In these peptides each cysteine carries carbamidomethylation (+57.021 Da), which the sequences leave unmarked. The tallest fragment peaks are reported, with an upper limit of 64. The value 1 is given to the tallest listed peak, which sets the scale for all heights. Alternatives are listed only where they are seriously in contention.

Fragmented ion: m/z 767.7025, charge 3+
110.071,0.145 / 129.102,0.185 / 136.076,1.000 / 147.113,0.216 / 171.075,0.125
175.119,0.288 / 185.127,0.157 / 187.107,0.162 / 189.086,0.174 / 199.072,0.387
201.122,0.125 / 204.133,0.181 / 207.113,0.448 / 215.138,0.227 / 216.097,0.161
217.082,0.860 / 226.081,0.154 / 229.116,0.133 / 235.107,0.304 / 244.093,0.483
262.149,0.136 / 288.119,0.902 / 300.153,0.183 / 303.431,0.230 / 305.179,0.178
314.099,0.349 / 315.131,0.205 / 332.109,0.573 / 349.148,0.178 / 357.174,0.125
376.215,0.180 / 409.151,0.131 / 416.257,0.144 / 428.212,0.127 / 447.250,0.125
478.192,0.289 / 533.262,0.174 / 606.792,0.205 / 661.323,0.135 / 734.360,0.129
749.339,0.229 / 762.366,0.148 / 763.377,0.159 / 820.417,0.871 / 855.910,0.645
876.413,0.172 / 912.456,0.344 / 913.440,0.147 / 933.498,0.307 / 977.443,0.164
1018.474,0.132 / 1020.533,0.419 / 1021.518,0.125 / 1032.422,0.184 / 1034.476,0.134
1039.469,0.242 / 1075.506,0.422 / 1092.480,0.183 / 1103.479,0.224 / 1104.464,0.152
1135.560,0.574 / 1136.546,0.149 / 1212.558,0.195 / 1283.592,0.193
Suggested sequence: YANEIGADAIAHGSTGAGNDQIR (confidence 99%)
Elemental formula: C95H149N31O36 | Theoretical neutral mass: 2300.0782 Da | Precursor error: +3.3 ppm | Cleavages seen: 11 of 22 | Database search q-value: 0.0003
Fragment matches: 110.071 (immonium H) | 136.076 (immonium Y) | 175.119 (y1+) | 207.113 (a2+) | 235.107 (b2+) | 244.093 (int GAD) | 300.153 (int EIG) | 349.148 (b3+) | 357.174 (int NEI) | 416.257 (y3+) | 428.212 (int ANEI) | 478.192 (b4+) | 606.792 (y12++) | 734.360 (y15++) | 855.910 (y18++) | 912.456 (y19++) | 913.440 (y9-H2O+) | 1018.474 (b10+) | 1075.506 (y11+) | 1212.558 (y12+) | 1283.592 (b13+)

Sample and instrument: Digested with trypsin. Acquired with HCD fragmentation.